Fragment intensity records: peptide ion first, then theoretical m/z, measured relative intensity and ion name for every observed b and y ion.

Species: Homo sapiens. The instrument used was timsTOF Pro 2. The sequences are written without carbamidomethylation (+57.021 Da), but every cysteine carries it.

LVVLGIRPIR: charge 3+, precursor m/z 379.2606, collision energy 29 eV
848.572=10 <b8>
824.547=19 <y7>
711.462=24 <y6>
541.357=13 <y4>
511.845=20 <y9²⁺>
481.331=16 <b9²⁺>
462.311=100 <y8²⁺>
412.777=45 <y7²⁺>
385.256=15 <y3>
356.235=28 <y6²⁺>
288.203=12 <y2>

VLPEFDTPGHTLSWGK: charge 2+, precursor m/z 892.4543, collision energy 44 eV
1571.749=19 <y14>
1345.654=20 <y12>
1198.585=23 <y11>
1194.579=41 <b11>
1083.558=40 <y10>
982.510=55 <y9>
885.458=52 <y8>
828.436=19 <y7>
802.398=37 <b7>
691.377=26 <y6>
590.330=37 <y5>
477.246=49 <y4>
439.255=32 <b4>
390.214=100 <y3>
310.213=28 <b3>
204.134=4 <y2>

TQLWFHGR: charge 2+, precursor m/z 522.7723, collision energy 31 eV
943.490=6 <y7>
870.426=1 <b7>
815.431=100 <y6>
813.404=3 <b6>
702.347=91 <y5>
676.345=4 <b5>
529.277=4 <b4>
516.268=5 <y4>
369.199=3 <y3>
343.198=15 <b3>
232.140=5 <y2>
230.114=10 <b2>

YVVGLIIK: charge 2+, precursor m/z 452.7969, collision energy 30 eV
741.523=68 <y7>
642.455=100 <y6>
543.386=38 <y5>
486.365=86 <y4>
419.229=81 <b4>

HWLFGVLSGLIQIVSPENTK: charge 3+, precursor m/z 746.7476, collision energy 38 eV
1351.752=26 <b12>
1223.693=53 <b11>
1128.626=48 <y10>
1110.609=35 <b10>
1015.542=66 <y9>
997.525=47 <b9>
887.483=36 <y8>
853.472=44 <b7>
774.399=37 <y7>
740.388=18 <b6>
675.331=47 <y6>
641.319=65 <b5>
588.299=100 <y5>
584.298=44 <b4>
427.240=67 <b7²⁺>

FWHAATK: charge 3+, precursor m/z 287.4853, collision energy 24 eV
527.294=79 <y5>
471.214=55 <b3>
390.235=84 <y4>
319.198=100 <y3>
248.160=95 <y2>

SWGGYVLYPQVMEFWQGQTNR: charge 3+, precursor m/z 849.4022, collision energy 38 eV
1165.538=42 <y9>
1036.496=47 <y8>
889.427=67 <y7>
810.883=100 <y13²⁺>
763.377=46 <b7>
703.348=91 <y6>
650.293=91 <b6>
575.290=61 <y5>

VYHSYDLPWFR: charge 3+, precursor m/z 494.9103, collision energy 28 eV
1083.526=9 <y8>
996.494=20 <y7>
878.404=27 <b7>
833.430=41 <y6>
765.320=100 <b6>
718.404=30 <y5>
650.293=15 <b5>
605.319=86 <y4>
581.272=35 <b9²⁺>
508.267=56 <y3>
488.232=28 <b8²⁺>
487.230=34 <b4>
400.198=46 <b3>
383.164=54 <b6²⁺>
322.187=32 <y2>
303.163=53 <y4²⁺>

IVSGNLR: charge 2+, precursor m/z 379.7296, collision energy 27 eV
645.368=29 <y6>
546.299=100 <y5>
471.256=6 <b5>
459.267=5 <y4>
402.246=7 <y3>
357.213=6 <b4>

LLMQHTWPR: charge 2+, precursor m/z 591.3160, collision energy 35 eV
955.457=49 <y7>
824.416=100 <y6>
696.358=59 <y5>
559.299=79 <y4>
486.274=49 <b4>

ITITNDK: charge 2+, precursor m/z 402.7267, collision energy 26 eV
691.362=100 <y6>
590.314=48 <y5>
477.230=73 <y4>
376.183=41 <y3>
262.140=62 <y2>

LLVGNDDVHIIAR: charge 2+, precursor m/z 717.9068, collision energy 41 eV
1208.638=35 <y11>
1189.658=32 <b11>
1109.570=100 <y10>
1076.573=73 <b10>
1052.548=87 <y9>
963.489=39 <b9>
938.505=42 <y8>
826.430=62 <b8>
823.478=42 <y7>
727.362=56 <b7>
708.452=50 <y6>
612.335=62 <b6>
609.383=57 <y5>
472.324=49 <y4>
359.240=67 <y3>

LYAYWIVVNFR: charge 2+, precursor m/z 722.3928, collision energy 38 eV
1330.694=37 <y10>
1167.631=39 <y9>
1096.594=39 <y8>
933.531=5 <y7>
747.451=43 <y6>
634.367=100 <y5>
535.299=28 <y4>
436.230=30 <y3>

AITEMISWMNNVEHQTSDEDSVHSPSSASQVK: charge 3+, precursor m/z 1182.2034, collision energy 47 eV
1699.749=50 <b31²⁺>
1291.581=51 <b11>
1241.557=82 <y23²⁺>
1184.536=88 <y22²⁺>
1177.538=78 <b10>
1077.980=27 <y20²⁺>
1063.495=9 <b9>
1013.459=43 <y19²⁺>
986.948=79 <b17²⁺>
890.458=61 <y9>
803.426=82 <y8>
729.347=100 <y14²⁺>
659.343=61 <b6>
415.219=66 <b4>